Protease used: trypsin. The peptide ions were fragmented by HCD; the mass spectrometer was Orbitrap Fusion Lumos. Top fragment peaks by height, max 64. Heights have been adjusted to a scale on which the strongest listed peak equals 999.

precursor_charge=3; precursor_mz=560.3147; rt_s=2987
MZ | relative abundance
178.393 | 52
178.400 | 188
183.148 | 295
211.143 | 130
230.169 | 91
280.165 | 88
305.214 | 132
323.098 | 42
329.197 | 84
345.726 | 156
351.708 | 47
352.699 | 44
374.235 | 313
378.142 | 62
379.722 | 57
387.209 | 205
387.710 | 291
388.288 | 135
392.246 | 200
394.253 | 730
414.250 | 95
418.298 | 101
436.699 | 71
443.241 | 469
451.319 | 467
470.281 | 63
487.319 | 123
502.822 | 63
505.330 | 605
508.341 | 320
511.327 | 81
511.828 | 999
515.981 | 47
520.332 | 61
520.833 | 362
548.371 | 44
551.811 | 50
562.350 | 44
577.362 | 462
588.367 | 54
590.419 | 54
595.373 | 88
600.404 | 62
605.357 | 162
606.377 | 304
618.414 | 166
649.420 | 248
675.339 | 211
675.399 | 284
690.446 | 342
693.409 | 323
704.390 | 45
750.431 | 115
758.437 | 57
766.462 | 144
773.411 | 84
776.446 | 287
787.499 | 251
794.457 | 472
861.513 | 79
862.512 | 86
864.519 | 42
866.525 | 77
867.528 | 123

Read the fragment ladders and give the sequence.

With a charge of 3+, the precursor at m/z 560.3147 amounts to 1677.922 Da as a neutral molecule.

y series from the C-terminal end, starting value H2O + H+ (19.018):
y1 451.319: +432.301 = K(+304.21)
y2 508.341: +57.022 = G
y3 675.339: +166.998 = S(+79.97)
Going from the last y ion to the whole peptide (MH+): 1003.59 = a gap that this step does not resolve

From a start of one proton (1.007), the b ions read from the N-terminal end:
b1 392.246: +391.239 = S with the terminal +304.21
b2 505.330: +113.084 = L/I
b3 606.377: +101.047 = T
b4 693.409: +87.032 = S
b5 794.457: +101.048 = T

Given the precursor mass, the b ion at 794.457 and the y ion at 675.339 break bonds that are 210.14 apart: possibly L/I + P (order not shown)

Putting the steps together: [TMTpro]-SLTST<gap 210.14>S[Phospho]GK[TMTpro]. This is not a full sequence. L is written for L/I.

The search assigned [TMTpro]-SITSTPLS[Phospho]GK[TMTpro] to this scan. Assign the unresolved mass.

210.14 Da is PL, whose residues add up to 210.137.
Whole peptide: calculated 1677.920 Da, measured 1677.922.

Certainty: 99%
Marked peaks: 394.253 [y5-H3PO4++]; 505.330 [b2]; 794.457 [b5]; 443.241 [y5++]; 451.319 [y1]; 577.362 [y3-H3PO4]; 690.446 [y4-H3PO4]; 693.409 [b4]; 508.341 [y2]; 606.377 [b3]; 183.148 [int(PL-CO)]; 776.446 [b5-H2O]; 675.399 [b4-H2O]; 787.499 [y5-H3PO4]; 675.339 [y3]; 392.246 [b1]; 345.726 [y4-H3PO4++]; 766.462 [a5]; 305.214 [tag ion]; 211.143 [int(PL)]; 487.319 [b2-H2O]; 378.142 [int(PLS[Phospho])]; 588.367 [b3-H2O]